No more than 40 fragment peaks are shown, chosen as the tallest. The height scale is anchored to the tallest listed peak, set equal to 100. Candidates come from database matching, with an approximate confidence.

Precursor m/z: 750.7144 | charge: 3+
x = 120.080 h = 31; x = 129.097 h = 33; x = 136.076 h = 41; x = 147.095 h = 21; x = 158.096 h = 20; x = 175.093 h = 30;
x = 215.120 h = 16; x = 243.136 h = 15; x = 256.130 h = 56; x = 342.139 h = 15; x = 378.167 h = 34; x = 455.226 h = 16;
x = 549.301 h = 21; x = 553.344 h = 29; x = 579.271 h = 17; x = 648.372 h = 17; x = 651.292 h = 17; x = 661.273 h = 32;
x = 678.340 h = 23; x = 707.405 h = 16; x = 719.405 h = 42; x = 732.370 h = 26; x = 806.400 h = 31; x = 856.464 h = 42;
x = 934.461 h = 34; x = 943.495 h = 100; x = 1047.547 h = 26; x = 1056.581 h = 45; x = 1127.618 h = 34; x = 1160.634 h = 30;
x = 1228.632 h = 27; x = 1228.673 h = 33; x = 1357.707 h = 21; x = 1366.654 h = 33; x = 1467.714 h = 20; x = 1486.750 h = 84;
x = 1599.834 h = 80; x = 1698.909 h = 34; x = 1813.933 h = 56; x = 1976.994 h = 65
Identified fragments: 943.495 = y9; 1486.750 = y14; 1599.834 = y15; 1976.994 = y18; 1813.933 = y17; 256.130 = b3-H2O; 1056.581 = y10; 719.405 = y7; 856.464 = y8; 136.076 = Imm-Y; 1698.909 = y16; 378.167 = internal-VYD; 1127.618 = y11; 1228.673 = y12; 175.093 = y3 2+; 1357.707 = y13; 549.301 = y5; 648.372 = y6; 243.136 = internal-IE
What it could be:
- SSVYDVIEETAISHAVSLSSR (0.99)
Molecular formula: C96H156N26O36
Calculated mass: 2249.1176 Da
Intensity explained: 62%
Observed mass: 2249.121 Da
Order not fixed by the main ion series: S1-V3, S17-L18, S19-R21

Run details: The proteins underwent trypsin digestion.